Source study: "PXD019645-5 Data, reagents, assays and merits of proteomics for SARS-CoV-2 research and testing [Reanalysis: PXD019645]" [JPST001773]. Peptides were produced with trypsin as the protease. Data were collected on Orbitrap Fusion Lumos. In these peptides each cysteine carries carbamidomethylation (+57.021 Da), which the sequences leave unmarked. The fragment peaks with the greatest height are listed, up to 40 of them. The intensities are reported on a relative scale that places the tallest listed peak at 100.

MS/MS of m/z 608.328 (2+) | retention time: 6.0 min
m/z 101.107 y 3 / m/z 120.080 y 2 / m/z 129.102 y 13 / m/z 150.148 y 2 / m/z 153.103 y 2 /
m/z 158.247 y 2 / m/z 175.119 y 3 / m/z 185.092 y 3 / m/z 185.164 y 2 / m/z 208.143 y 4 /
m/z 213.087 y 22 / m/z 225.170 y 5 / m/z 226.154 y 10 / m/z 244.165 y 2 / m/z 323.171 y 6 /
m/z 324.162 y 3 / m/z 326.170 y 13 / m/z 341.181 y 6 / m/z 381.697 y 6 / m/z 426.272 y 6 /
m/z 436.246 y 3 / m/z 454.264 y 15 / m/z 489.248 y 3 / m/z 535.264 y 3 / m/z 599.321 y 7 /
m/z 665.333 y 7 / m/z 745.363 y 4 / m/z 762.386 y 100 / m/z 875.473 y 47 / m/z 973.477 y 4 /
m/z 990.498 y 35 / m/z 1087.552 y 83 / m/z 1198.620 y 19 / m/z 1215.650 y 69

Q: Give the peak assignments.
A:
ion	m/z
y1 +R	175.119
y5	665.333
y6 +P	762.386
y6++	381.697
y7 +L	875.473
y8 +D	990.498
y9 +P	1087.552
b2 +KP	226.154
b3 +D	341.181
b4 +L	454.264
y5-H2O++	324.162
y6-NH3	745.363
y8-NH3	973.477
b2-H2O	208.143
b3-H2O	323.171
a1	101.107
a4	426.272
p-H2O++	599.321
p	1215.650
PD-CO internal	185.092
PD internal	213.087
PDL internal	326.170
imm F	120.080

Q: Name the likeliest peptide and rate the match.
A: KPDLPQTNFR (confidence 0.99)

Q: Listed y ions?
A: y1, y5, y6, y7, y8 and y9.

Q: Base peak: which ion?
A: m/z 762.386 is identified as y6, representing the last 6 residues (PQTNFR), charge 1+.

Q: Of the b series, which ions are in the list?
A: b2, b3 and b4.

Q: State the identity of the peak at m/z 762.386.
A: The peak at m/z 762.386 belongs to y6, i.e. the last 6 residues (PQTNFR), charge 1+.